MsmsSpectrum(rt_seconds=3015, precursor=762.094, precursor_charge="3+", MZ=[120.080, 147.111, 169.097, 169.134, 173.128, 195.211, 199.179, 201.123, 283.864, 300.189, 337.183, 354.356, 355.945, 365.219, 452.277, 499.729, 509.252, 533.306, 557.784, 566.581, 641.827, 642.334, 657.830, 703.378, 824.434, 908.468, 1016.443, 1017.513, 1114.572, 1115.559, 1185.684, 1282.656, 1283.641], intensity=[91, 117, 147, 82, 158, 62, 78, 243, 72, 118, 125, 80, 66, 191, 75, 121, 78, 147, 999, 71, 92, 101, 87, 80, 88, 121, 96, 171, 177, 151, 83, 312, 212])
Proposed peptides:
1) TVVVAPAPAPVPAPPIANMTSQR [0.60]
Precursor neutral mass: 2283.260 Da
Interpreted peaks:
mz,ion
169.097,internal AP
173.128,a2
201.123,b2
300.189,b3
337.183,internal APAP
365.219,internal PAPV
509.252,y9(2+)
533.306,internal PAPAPV
557.784,y10(2+)
641.827,y12(2+)
642.334,y12(2+) 13C
1017.513,y9
1114.572,y10
1282.656,y12

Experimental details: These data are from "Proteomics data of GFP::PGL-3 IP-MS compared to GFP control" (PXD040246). Taxonomy: Caenorhabditis elegans. Sample details: material: embryos; treatment: heat stress (26 °C); extract: GFP-Trap immunoprecipitation. The proteins were cleaved with trypsin. Spectra were recorded on Orbitrap Exploris 480 using HCD fragmentation.